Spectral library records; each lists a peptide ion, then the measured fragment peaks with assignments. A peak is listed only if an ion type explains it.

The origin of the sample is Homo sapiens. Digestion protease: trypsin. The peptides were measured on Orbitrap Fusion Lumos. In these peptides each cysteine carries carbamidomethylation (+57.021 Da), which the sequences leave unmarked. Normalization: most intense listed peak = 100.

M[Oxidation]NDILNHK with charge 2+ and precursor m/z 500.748
110.071 42 imm H
129.102 30 y1-H2O
130.086 58 y1-NH3
147.113 39 y1
198.087 23 b2-CH4SO
244.075 10 b2-H2O
245.059 17 b2-NH3
262.085 67 b2
266.161 27 y2-H2O
284.172 52 y2
313.114 21 b3-CH4SO
360.086 13 b3-NH3
365.192 12 internal LNH
377.112 68 b3
381.187 11 y3-NH3
398.215 56 y3
462.202 18 a4
468.749 100 precursor-CH4SO 2+
490.196 18 b4
492.238 31 precursor-NH3 2+
493.287 10 y4-H2O
494.274 15 y4-NH3
511.298 83 y4
607.356 12 y5-NH3
624.383 69 y5
721.400 6 y6-H2O
722.385 20 y6-NH3
739.409 76 y6
836.432 19 y7-NH3
853.453 39 y7
Conf.: 99%